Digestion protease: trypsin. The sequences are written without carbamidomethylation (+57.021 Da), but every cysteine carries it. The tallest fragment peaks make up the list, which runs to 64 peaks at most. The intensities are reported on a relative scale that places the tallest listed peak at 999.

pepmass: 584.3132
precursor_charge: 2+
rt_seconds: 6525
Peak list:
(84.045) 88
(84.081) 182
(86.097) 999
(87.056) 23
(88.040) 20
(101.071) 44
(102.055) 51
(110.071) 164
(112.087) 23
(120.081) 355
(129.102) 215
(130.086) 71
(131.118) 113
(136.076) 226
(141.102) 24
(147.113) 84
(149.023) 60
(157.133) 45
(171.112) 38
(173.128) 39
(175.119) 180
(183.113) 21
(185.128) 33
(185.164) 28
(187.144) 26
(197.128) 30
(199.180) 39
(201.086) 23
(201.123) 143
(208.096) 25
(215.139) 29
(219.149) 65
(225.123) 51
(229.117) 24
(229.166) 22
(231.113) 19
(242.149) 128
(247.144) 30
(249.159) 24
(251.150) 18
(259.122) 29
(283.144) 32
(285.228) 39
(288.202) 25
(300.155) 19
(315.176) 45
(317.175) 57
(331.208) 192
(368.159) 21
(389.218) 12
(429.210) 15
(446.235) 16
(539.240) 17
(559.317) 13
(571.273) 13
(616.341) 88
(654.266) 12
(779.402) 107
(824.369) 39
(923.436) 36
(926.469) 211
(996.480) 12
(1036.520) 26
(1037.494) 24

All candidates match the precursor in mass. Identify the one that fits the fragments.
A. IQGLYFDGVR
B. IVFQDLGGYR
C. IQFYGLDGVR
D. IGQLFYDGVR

Option C: IQFYGLDGVR.

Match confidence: almost certain
Peak identities:
m/z 84.045: imm(Q-17)
m/z 86.097: imm(L/I)
m/z 88.040: imm(D)
m/z 101.071: imm(Q)
m/z 112.087: imm(R-17)
m/z 120.081: imm(F)
m/z 136.076: imm(Y)
m/z 171.112: GL internal
m/z 175.119: y1
m/z 201.123: LD-28 internal
m/z 225.123: b2-17
m/z 229.117: LD internal
m/z 242.149: b2
m/z 331.208: y3
m/z 368.159: FYG internal
m/z 389.218: b3
m/z 429.210: y4-17
m/z 446.235: y4
m/z 559.317: y5
m/z 616.341: y6
m/z 779.402: y7
m/z 926.469: y8
m/z 1036.520: y9-18
m/z 1037.494: y9-17